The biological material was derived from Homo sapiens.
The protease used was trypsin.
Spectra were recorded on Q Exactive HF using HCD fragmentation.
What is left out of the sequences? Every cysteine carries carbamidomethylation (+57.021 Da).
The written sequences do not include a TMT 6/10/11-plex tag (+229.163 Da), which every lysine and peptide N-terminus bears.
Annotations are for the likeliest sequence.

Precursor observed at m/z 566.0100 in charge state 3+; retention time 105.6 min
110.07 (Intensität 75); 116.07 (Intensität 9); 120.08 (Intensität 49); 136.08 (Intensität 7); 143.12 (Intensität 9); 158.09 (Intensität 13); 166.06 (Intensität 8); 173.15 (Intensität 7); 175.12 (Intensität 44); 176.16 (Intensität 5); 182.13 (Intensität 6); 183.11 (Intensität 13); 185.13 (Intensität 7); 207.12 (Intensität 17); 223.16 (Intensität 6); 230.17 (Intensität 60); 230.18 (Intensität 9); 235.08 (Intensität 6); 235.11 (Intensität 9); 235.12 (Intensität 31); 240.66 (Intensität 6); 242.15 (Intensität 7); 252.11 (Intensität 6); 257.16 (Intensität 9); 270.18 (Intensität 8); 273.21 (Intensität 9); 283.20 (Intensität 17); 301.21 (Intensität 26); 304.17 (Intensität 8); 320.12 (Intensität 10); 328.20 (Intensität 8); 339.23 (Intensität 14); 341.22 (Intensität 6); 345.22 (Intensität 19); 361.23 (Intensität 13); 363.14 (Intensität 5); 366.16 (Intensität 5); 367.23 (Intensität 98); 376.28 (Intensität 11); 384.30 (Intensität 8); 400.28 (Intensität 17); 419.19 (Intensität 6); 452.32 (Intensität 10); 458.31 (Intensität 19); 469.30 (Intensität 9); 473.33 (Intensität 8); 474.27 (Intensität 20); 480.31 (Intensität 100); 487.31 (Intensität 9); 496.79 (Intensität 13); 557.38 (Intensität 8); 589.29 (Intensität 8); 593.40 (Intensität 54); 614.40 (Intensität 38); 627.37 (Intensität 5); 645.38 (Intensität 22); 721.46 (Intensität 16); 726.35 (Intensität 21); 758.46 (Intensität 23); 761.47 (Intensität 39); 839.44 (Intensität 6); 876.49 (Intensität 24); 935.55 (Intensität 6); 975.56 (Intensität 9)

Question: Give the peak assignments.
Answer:
175.12: y1+
345.22: y3+
458.31: y4+
557.38: y5+
614.40: y6+
761.47: y7+
876.49: y8+
975.56: y9+
367.23: b1+
480.31: b2+
240.66: b2++
593.40: b3+
721.46: b4+
361.23: b4++
935.55: b6+
158.09: y1-NH3+
257.16: y2-NH3+
328.20: y3-NH3+
339.23: a1+
452.32: a2+
185.13: internal LA
242.15: internal IQ
270.18: internal GVL
304.17: internal FGV
320.12: internal DFG
341.22: internal IQV
419.19: internal VDFG
110.07: imm H
120.08: imm F
230.17: tag ion

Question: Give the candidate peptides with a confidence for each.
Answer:
1. HLIQVDFGVLAVR	99%
Apparently also in the isolation window: AVSTGLPHMIQELQNHIHDEGLR/5 at m/z 565.70, with b2+ 400.28, y4+ 474.27, b3+ 487.31, y5+ 589.29, b5+ 645.38, y6+ 726.35, b6+ 758.46, y7+ 839.44